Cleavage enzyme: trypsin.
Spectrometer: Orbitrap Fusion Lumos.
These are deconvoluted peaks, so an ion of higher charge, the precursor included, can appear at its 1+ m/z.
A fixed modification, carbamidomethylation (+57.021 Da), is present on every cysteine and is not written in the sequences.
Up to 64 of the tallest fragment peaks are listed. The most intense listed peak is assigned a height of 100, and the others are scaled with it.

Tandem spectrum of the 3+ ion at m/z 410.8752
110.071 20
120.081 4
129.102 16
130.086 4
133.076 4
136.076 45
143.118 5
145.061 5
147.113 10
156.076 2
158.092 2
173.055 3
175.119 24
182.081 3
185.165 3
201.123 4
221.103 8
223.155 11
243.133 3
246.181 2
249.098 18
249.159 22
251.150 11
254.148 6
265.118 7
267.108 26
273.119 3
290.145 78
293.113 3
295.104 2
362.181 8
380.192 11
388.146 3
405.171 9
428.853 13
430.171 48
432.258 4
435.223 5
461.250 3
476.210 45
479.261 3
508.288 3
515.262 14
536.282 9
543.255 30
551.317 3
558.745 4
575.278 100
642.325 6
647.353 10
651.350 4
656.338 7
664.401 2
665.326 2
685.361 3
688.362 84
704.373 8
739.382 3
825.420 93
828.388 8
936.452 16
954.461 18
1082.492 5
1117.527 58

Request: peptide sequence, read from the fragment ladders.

With m/z 410.8752 and charge 3+, the precursor has a neutral mass of 1229.604 Da.

Here is the y series, read from the C-terminus and starting from water plus a proton (19.018):
y1 175.119: +156.101 = R
y2 290.145: +115.026 = D
y3 405.171: +115.026 = D
y4 476.210: +71.039 = A
y5 575.278: +99.068 = V
y6 688.362: +113.084 = L/I
y7 825.420: +137.058 = H
y8 954.461: +129.041 = E
y9 1117.527: +163.066 = Y
MH+ minus the last y ion: 113.08 = L/I

The b ladder begins at 1.007 (a proton) and is read from the N-terminus:
b 543.255: +542.248 = a gap, not read here
b 656.338: +113.083 = L/I

LYEHIVADDR, calculated mass 1229.604 Da, is the peptide that was matched. Caveat: nothing in these steps tells L from I.

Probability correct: 0.99
Peaks accounted for:
110.07: Imm-H
136.08: Imm-Y
158.09: y1-NH3
175.12: y1
223.16: int HI-CO
249.10: int EH-H2O
249.16: a2
251.15: int HI
265.12: int YE-CO
267.11: int EH
273.12: y2-NH3
290.15: y2
293.11: int YE
362.18: int EHI-H2O
380.19: int EHI
388.15: y3-NH3
405.17: y3
430.17: int YEH
476.21: y4
479.26: int EHIV
515.26: a4
543.26: b4
575.28: y5
656.34: b5
688.36: y6
825.42: y7
936.45: y8-H2O
954.46: y8
1117.53: y9